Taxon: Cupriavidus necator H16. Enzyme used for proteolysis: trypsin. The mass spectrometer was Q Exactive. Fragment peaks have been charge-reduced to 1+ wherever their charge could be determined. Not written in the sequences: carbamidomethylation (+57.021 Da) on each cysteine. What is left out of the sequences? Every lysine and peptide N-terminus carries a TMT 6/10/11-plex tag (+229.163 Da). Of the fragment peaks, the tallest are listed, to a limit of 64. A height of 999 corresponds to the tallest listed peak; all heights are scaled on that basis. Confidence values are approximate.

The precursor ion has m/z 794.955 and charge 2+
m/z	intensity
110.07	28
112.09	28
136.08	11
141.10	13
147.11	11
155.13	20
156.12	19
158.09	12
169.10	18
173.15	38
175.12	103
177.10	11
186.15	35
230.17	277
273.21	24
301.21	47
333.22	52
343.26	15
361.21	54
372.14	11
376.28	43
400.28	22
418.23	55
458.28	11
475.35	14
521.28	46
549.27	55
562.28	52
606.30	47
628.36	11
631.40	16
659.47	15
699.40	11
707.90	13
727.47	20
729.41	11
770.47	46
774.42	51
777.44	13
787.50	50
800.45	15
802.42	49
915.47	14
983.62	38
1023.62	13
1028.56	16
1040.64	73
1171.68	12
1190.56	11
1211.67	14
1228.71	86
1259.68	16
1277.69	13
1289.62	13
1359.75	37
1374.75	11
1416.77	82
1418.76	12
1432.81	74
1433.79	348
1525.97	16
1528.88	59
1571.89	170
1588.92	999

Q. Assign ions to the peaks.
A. {"1588.92": "parent", "230.17": "whole tag", "175.12": "y1", "1228.71": "y10", "1040.64": "y8", "418.23": "b2", "549.27": "b3", "361.21": "b1", "333.22": "a1", "774.42": "a6", "787.50": "y5", "802.42": "b6", "606.30": "b4", "521.28": "a3", "770.47": "y5-NH3", "983.62": "y7", "112.09": "imm. R-NH3", "1211.67": "y10-NH3", "707.90": "b10²⁺", "1023.62": "y8-NH3", "1171.68": "y9", "158.09": "y1-NH3"}

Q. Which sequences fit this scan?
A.
1. MGMGPVPASKR: confident

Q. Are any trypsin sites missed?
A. Number missed: 1, directly after K10.

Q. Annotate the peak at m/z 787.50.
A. The identity of the m/z 787.50 peak is y5: the last 5 residues (PASKR), charge 1+.

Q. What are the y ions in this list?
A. y1, y5, y7, y8, y9 and y10.

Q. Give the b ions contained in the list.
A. b1, b2, b3, b4, b6 and b10.